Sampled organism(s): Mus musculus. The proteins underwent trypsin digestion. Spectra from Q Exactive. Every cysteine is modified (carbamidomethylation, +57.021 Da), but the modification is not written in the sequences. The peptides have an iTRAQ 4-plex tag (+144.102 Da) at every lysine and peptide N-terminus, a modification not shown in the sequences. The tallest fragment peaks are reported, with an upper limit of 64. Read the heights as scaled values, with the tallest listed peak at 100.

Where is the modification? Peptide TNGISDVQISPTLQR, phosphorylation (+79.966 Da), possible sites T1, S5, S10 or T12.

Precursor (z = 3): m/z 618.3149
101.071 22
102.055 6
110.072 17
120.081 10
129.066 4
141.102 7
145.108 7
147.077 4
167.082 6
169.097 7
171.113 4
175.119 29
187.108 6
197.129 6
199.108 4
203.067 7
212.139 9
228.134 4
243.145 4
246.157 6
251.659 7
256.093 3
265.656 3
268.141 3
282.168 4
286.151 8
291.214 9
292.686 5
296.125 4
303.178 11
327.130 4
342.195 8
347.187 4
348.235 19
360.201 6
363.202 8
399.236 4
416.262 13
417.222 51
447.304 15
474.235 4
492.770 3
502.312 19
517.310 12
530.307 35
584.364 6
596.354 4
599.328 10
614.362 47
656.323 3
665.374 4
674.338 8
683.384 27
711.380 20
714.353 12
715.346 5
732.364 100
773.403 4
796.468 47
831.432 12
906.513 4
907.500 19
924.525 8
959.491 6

On the basis of y4 at 517.310 and y5 at 614.362, the site that fits is S10, not T12. The evidence from b6 at 732.364, b7 at 831.432 and b8 at 959.491 fits S10 and not S5. S10 fits b3 at 417.222, b4 at 530.307 and b6 at 732.364; the alternative, T1, fails to. TNGISDVQIS(ph)PTLQR, modified at S10.

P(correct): 99%
Peak annotations: 732.364 = b6, 417.222 = b3, 614.362 = y5, 796.468 = y7-H3PO4, 530.307 = b4, 175.119 = y1, 683.384 = y6-H3PO4, 101.071 = imm(Q), 502.312 = a4, 416.262 = y3, 714.353 = b6-H2O, 517.310 = y4, 831.432 = b7, 303.178 = y2, 599.328 = b5-H2O, 924.525 = y8-H3PO4, 286.151 = y2-NH3, 203.067 = internal SD, 145.108 = tag ion, 360.201 = b2, 959.491 = b8, 246.157 = b1, 399.236 = y3-NH3, 228.134 = internal VQ, 171.113 = internal GI, 596.354 = y5-H2O, 199.108 = internal PT